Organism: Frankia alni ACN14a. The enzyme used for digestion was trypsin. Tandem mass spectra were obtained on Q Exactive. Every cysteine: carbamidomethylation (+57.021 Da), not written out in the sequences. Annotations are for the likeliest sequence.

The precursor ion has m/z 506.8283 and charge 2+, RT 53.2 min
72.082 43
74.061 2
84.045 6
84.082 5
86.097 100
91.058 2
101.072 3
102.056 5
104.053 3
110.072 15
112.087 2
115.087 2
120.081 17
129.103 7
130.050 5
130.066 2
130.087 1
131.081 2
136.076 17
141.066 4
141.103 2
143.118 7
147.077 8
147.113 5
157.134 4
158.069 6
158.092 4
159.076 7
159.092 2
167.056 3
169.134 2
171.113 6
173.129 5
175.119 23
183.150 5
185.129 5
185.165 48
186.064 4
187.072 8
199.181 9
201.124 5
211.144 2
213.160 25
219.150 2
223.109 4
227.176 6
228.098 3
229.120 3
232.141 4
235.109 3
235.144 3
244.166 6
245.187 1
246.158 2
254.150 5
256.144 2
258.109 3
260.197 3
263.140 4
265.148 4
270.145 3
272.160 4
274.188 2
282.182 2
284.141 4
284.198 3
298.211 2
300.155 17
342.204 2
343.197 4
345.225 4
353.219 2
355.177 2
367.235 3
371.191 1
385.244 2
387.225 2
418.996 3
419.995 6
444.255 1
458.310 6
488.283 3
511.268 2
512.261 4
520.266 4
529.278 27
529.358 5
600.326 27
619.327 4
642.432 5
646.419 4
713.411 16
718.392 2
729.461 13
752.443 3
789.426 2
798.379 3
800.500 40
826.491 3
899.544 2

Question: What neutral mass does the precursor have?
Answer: Mass (neutral) 1011.642 Da, computed as (m/z − 1.00728) × 2.

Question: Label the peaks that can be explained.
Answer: 175.119 -> y1 +R, 232.141 -> y2 +G, 345.225 -> y3 +L, 458.310 -> y4 +L, 642.432 -> y6 +LA, 729.461 -> y7 +S, 800.500 -> y8 +A, 213.160 -> b2 +LV, 284.198 -> b3 +A, 158.092 -> y1-NH3, 353.219 -> b4-H2O, 185.165 -> a2, 131.081 -> AS-CO internal, 141.066 -> AS-H2O internal, 143.118 -> VA-CO internal, 157.134 -> LA-CO internal, 159.076 -> AS internal, 171.113 -> VA internal, 173.129 -> SL-CO internal, 185.129 -> LA internal, 199.181 -> LL-CO internal, 201.124 -> SL internal, 227.176 -> LL internal, 254.150 -> ASL-H2O internal, 272.160 -> ASL internal, 298.211 -> LAL internal, 343.197 -> ASLA internal, 385.244 -> SLAL internal, 72.082 -> immonium V, 86.097 -> immonium L/I, 112.087 -> immonium R-NH3

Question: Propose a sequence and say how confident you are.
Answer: LVASLALLGR (0.99)
Probable co-eluting peptide: ADLLAPWAR, charge 2, m/z 506.78; its peaks: 187.072 -> b2, 246.158 -> y2, 300.155 -> b3, 600.326 -> y5, 713.411 -> y6, 826.491 -> y7